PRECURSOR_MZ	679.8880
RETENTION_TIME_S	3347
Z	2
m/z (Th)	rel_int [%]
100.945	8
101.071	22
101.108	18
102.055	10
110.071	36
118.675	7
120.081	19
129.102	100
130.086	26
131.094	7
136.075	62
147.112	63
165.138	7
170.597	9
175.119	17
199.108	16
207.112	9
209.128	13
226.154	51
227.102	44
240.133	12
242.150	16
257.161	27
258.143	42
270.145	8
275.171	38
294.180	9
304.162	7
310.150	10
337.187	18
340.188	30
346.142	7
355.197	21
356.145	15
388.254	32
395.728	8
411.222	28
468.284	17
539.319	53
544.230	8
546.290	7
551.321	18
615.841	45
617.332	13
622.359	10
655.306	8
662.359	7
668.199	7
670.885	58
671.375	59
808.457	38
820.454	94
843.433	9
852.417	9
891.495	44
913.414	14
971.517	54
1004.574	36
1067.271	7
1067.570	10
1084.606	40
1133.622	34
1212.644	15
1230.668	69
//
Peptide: KPELAPTAYLQK - 99%
PTMs: none | Error: +0.7 ppm | Matched intensity: 83% | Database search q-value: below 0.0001 | Observed mass: 1357.761 Da
Peak annotations:
Imm-Q: 101.071
a1: 101.108
Imm-E: 102.055
y1-18: 129.102
y1-17: 130.086
Imm-Y: 136.075
y1: 147.112
PT internal: 199.108
b2-17: 209.128
b2: 226.154
PE internal: 227.102
LQ internal: 242.150
y2-18: 257.161
y2-17: 258.143
APT internal: 270.145
y2: 275.171
b3-18: 337.187
PEL internal: 340.188
b3: 355.197
y3: 388.254
b8-18^2+: 395.728
PELA internal: 411.222
b4: 468.284
b5: 539.319
PTAYL internal: 546.290
y4: 551.321
y11^2+: 615.841
y5: 622.359
precursor-18^2+: 670.885
precursor-17^2+: 671.375
b8: 808.457
y7: 820.454
y8: 891.495
b9: 971.517
y9: 1004.574
b10-17: 1067.570
b10: 1084.606
y10: 1133.622
y11: 1230.668

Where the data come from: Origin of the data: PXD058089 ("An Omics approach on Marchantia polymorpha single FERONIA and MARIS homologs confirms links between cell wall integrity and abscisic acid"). In terms of species, the sample is from Marchantia polymorpha. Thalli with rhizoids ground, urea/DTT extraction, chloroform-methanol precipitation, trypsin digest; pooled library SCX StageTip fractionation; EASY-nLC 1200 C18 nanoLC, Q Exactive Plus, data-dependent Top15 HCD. Enzymatic digestion was performed using trypsin. For these measurements the instrument was Q Exactive Plus and fragmentation was done by HCD.